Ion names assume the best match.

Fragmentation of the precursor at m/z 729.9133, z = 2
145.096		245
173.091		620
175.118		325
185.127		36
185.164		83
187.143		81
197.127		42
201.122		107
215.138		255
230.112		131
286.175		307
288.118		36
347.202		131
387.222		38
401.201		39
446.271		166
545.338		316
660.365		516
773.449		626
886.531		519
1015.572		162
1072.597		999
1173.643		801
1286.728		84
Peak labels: 175.118 -> y1 +R, 886.531 -> y8, 1015.572 -> y9 +Q(+0.98), 1072.597 -> y10 +G, 1173.643 -> y11 +T, 1286.728 -> y12 +L, 173.091 -> b2 +TA, 286.175 -> b3 +L, 387.222 -> b4 +T, 145.096 -> a2, 185.127 -> AL internal, 187.143 -> LT-CO internal, 197.127 -> LT-H2O internal, 215.138 -> LT internal, 288.118 -> TGQ(+0.98) internal, 401.201 -> LTGQ(+0.98) internal
ID: TALTGQ(+0.98)Q(+0.98)SAVLLVR [probable]
PTMs: deamidation on Q6 and deamidation on Q7 | Theoretical neutral mass: 1457.8090 Da | Error: +2.1 ppm | Matched intensity: 69% | Bond coverage: 6 of 13 | Order not shown by the fragments: T1-A2, Q7-V13

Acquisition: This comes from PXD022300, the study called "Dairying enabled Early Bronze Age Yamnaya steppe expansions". Conditions of this sample: organism: Homo sapiens; material: dental calculus (ancient). Proteolytic enzyme: trypsin. The mass spectrometer used for acquisition was Q Exactive HF.